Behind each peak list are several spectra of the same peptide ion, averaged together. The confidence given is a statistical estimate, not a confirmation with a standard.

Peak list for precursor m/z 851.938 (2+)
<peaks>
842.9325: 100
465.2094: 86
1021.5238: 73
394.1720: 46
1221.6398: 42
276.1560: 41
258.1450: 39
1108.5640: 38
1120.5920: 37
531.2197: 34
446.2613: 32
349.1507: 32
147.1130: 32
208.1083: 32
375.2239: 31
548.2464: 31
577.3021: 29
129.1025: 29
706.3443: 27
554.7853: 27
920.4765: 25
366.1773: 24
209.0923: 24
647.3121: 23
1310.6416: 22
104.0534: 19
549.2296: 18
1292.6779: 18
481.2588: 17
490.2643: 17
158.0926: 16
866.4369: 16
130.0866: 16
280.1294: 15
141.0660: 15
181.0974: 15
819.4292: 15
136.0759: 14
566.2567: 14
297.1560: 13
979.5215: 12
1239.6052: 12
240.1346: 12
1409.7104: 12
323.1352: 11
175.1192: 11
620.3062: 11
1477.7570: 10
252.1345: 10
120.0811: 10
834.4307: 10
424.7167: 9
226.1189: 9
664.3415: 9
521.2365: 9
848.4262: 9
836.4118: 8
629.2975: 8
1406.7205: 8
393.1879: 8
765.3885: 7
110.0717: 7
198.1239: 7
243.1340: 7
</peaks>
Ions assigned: {"147.1130": "y1", "276.1560": "y2", "375.2239": "y3", "446.2613": "y4", "577.3021": "y5", "706.3443": "y6", "819.4292": "y7", "920.4765": "y8", "1021.5238": "y9", "1120.5920": "y10", "1221.6398": "y11", "1292.6779": "y12", "1406.7205": "y13", "1477.7570": "y14", "226.1189": "b2", "297.1560": "b3", "129.1025": "y1-H2O", "130.0866": "y1-NH3", "258.1450": "y2-H2O", "208.1083": "b2-H2O", "209.0923": "b2-NH3", "280.1294": "b3-NH3", "393.1879": "b4-H2O", "394.1720": "b4-NH3", "465.2094": "b5-NH3", "566.2567": "b6-NH3", "664.3415": "b7-H2O", "765.3885": "b8-H2O", "866.4369": "b9-H2O", "979.5215": "b10-H2O", "1108.5640": "b11-H2O", "1239.6052": "b12-H2O", "1310.6416": "b13-H2O", "1409.7104": "b14-H2O", "198.1239": "a2", "842.9325": "prec-H2O++", "243.1340": "int(IE)", "104.0534": "immonium M"}
Potential peptides:
1. QPANATVTTIEMAVEK (prob. 99%)
Calculated monoisotopic mass: 1701.8607 Da | Matched intensity: 71% | Bond coverage: 14 of 15

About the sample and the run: Sample species: Escherichia coli. MS2 fragmentation method: HCD.